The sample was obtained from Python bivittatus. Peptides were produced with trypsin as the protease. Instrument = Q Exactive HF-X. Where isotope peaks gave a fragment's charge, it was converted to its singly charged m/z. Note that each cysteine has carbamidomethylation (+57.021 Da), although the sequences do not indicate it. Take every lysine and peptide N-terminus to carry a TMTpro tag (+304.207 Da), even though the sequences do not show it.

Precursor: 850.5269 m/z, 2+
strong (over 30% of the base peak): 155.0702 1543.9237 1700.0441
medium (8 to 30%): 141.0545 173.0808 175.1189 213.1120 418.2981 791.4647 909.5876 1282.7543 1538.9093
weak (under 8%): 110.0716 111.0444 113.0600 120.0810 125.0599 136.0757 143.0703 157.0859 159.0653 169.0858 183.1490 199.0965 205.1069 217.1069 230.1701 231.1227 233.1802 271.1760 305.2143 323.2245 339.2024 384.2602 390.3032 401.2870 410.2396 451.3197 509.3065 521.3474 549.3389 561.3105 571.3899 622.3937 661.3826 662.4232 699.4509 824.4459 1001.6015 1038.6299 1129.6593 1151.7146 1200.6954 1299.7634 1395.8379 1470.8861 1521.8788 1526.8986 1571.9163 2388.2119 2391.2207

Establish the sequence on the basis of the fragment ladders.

The precursor at m/z 850.5269 with charge 2+ has a neutral mass of 1699.039 Da.

Take water plus a proton (19.018) as the start and read the y series from the C-terminus:
y1 175.1189: +156.1011 = R
y3 401.2870: +226.1681 = possibly L/I + L/I
y5 571.3899: +170.1029 = a gap that fits A + V, or G + L/I (order open)
y6 699.4509: +128.0610 = Q
y8 909.5876: +210.1367 = a gap that fits L/I + P (order open)
y9 1038.6299: +129.0423 = E
y10 1151.7146: +113.0847 = L/I
y11 1282.7543: +131.0397 = M
Going from the last y ion to the whole peptide (MH+): 417.29 = L/I with the terminal +304.21

b ions: N-terminus first, starting mass one proton (1.007):
b1 418.2981: +417.2908 = L/I with the terminal +304.21
b2 549.3389: +131.0408 = M
b3 662.4232: +113.0843 = L/I
b4 791.4647: +129.0415 = E
b6 1001.6015: +210.1368 = a gap that fits L/I + P (order open)
b7 1129.6593: +128.0578 = Q
b8 1200.6954: +71.0361 = A
b9 1299.7634: +99.0680 = V
Remainder from the last b ion to MH+ minus water: 382.27 = a gap (residues unknown)

Sequence with mass gaps: LMLE{210.1368}QAV{226.1681}R. Leu and Ile weigh the same, so both are written L.

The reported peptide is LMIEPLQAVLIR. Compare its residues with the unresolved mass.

- PL: calculated 210.137, observed 210.1368
- LI: calculated 226.168, observed 226.1681
The whole peptide comes to 1699.039 Da, against 1699.039 measured.

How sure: secure
Interpreted peaks:
1700.0441  precursor
909.5876  y8
1282.7543  y11
418.2981  b1
791.4647  b4
175.1189  y1
549.3389  b2
1151.7146  y10
1038.6299  y9
305.2143  whole tag
1200.6954  b8
390.3032  a1
662.4232  b3
339.2024  internal-PLQ
1001.6015  b6
509.3065  internal-PLQAV
410.2396  internal-PLQA
521.3474  a2
271.1760  y2-NH3
622.3937  internal-PLQAVL
571.3899  y5
1129.6593  b7
1299.7634  b9
401.2870  y3
384.2602  y3-NH3
699.4509  y6